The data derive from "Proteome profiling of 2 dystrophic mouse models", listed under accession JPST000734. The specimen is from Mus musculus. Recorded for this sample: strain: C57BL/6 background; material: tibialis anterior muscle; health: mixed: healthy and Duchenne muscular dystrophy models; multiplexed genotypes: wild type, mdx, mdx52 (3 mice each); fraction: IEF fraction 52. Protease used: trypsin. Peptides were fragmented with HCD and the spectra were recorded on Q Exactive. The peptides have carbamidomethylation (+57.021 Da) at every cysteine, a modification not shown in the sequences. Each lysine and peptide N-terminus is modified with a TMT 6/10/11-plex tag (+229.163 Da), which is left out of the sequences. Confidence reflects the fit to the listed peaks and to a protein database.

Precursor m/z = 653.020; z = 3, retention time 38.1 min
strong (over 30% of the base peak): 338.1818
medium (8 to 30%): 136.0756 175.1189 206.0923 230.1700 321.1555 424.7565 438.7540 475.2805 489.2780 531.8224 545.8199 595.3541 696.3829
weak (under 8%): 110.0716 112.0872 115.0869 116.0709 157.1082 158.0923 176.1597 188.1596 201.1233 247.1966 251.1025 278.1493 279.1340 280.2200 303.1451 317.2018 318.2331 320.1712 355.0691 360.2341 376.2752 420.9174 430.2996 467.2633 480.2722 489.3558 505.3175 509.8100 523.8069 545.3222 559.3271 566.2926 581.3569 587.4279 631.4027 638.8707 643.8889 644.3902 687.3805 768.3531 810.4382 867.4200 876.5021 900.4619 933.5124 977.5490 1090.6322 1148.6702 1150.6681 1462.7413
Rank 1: KCQ[Deamidated]TLVSDIDYR
Confidence: very high
PTMs: deamidation on Q3
Matched intensity: 70%
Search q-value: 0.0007
Neutral mass: 1956.038 Da
Fragment matches:
Imm-R-NH3 112.0872
Imm-Y 136.0756
y(1)-H2O 157.1082
y(1)-NH3 158.0923
y(1) 175.1189
intact tag 230.1700
y(2)-H2O 320.1712
y(2)-NH3 321.1555
y(2) 338.1818
b(3)++ 438.7540
b(4)-H2O++ 480.2722
b(4)++ 489.2780
b(5)++ 545.8199
y(4) 566.2926
b(1) 587.4279
b(6)++ 595.3541
b(7)++ 638.8707
b(8)-H2O++ 687.3805
b(8)++ 696.3829
y(6) 768.3531
b(10)++ 810.4382
y(7) 867.4200
b(3) 876.5021
b(4) 977.5490
b(5) 1090.6322